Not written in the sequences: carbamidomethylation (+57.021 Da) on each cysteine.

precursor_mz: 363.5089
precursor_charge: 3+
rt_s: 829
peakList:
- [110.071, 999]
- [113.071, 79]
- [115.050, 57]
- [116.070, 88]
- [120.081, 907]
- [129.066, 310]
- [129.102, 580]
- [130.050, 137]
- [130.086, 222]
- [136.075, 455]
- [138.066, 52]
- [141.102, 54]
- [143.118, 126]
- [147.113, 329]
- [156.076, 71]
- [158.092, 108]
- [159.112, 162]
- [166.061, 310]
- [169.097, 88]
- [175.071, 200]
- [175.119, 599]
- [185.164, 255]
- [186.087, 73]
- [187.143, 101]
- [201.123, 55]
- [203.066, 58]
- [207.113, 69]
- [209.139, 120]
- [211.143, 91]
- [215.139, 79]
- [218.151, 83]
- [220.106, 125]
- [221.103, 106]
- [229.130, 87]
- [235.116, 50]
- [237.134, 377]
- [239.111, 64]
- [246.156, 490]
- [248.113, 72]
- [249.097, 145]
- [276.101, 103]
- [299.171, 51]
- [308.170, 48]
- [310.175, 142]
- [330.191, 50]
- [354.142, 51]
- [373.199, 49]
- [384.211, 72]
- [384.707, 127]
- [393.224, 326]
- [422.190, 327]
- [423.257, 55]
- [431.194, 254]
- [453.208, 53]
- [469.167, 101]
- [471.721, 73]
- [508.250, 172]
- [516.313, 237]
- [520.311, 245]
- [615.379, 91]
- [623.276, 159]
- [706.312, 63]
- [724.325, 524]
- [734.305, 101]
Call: GAVHTDDFAR
P(correct): 99%
Alternatives: n/a
Modified residues: none; Chemical formula: C46H69N15O16; Calculated mass: 1087.5047 Da; Error: +0.2 ppm; Explained intensity: 50%; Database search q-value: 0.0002; Precursor neutral mass: 1087.505 Da
Peak assignments: imm H (110.071), imm F (120.081), y(1) (175.119), y(6) (724.325), y(2) (246.156), int(VH) (237.134), y(3) (393.224), b(2) (129.066), y(7)(2+) (431.194), y(4) (508.250), y(5) (623.276), int(VH-CO) (209.139), y(1)-NH3 (158.092), int(HT-H2O) (221.103), int(HTDD) (469.167), y(2)-NH3 (229.130), y(8)-H2O(2+) (471.721), int(HT) (239.111), y(6)-H2O (706.312), int(VHTD) (453.208), int(HTD) (354.142), int(AVH) (308.170)

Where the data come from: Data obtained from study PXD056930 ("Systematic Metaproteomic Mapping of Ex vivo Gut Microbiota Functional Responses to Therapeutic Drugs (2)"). Experimental condition: organism: human gut metagenome; material: feces (ex vivo cultured gut microbiota). Protease for the digest: trypsin. Recorded with HCD fragmentation (instrument: Orbitrap Exploris 480).